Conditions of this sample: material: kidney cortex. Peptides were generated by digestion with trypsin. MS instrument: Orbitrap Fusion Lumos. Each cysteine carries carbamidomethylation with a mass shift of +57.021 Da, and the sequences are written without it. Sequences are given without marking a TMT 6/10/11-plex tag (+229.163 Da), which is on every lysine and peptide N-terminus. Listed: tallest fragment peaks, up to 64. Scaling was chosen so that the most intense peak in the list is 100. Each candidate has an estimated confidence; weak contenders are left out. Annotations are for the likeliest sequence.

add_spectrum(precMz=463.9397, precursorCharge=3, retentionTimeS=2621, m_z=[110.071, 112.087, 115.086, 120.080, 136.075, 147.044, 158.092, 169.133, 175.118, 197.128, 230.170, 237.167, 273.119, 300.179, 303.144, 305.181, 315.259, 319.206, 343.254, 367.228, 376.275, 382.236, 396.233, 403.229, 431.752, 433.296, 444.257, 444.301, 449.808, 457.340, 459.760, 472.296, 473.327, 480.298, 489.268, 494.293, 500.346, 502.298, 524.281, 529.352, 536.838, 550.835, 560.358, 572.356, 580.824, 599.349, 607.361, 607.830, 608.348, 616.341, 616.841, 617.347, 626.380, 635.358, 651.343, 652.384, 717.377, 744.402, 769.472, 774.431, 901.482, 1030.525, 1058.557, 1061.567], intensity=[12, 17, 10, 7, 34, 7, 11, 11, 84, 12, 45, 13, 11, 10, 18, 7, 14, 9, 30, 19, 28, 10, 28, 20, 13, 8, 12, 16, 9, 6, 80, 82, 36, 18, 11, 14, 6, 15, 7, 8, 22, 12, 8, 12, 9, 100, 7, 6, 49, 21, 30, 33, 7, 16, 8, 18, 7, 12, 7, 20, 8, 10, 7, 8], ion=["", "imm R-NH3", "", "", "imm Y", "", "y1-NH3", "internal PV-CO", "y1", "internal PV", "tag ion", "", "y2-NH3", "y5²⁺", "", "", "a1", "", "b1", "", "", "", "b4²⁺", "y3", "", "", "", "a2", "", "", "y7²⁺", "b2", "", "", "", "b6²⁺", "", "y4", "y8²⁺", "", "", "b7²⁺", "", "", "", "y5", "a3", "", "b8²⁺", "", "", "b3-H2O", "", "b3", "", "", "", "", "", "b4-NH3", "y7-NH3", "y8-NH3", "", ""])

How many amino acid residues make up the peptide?
The peptide is 9 residues long.

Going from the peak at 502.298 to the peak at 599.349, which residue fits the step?
The separation is 97.051, consistent with proline (P) at residue mass 97.053.

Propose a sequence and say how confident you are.
LEYRPVIDR (confidence 0.99)

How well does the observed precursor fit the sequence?
The calculated m/z equals 463.9399; accordingly, the error equals -0.4 ppm.

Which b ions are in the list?
b1, b2, b3, b4, b6, b7 and b8.